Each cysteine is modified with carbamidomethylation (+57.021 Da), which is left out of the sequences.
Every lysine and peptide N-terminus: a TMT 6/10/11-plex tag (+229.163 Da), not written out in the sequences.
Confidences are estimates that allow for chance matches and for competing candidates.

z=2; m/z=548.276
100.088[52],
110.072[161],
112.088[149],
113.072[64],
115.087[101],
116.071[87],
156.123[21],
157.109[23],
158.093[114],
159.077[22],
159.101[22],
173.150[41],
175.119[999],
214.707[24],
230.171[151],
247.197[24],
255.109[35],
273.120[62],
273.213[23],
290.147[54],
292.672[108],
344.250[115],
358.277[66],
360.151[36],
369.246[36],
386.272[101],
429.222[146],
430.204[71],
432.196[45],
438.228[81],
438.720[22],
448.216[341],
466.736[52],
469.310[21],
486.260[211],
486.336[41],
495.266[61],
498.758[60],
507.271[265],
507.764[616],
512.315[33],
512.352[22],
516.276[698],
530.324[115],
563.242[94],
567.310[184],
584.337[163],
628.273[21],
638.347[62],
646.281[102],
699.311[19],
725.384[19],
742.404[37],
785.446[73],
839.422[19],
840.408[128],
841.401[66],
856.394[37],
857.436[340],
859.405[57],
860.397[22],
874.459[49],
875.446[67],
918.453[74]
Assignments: y1 (175.12) | b2-NH3 (516.28) | y4 (448.22) | b6-CH4SO (857.44) | b3-CH4SO (584.34) | tag ion (230.17) | immonium R-NH3 (112.09) | y1-NH3 (158.09) | y6-CH4SO (646.28) | b1 (386.27) | y5 (563.24) | y4-H2O (430.20) | a1 (358.28) | y2-NH3 (273.12) | y2 (290.15) | b5-CH4SO (742.40) | y3-NH3 (360.15) | y1-H2O (157.11) | b2-CH4SO (469.31)
Best candidate: RM(ox)DASDR (99%)
Modified residues: oxidation on M2 | Theoretical neutral mass: 1094.5341 Da | Explained intensity: 50% | Bonds covered: 5 of 6 | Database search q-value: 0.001 | Source protein: Aldehyde dehydrogenase, mitochondrial (Aldh2, P47738) | Protein positions: 97-103 | Organism: Mus musculus | Measured neutral mass: 1094.537 Da

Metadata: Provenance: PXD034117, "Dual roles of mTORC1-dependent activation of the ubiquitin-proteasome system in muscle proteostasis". The origin of the sample is Mus musculus. Experimental condition: material: skeletal muscle. Protease used: trypsin. Instrument used: Q Exactive HF.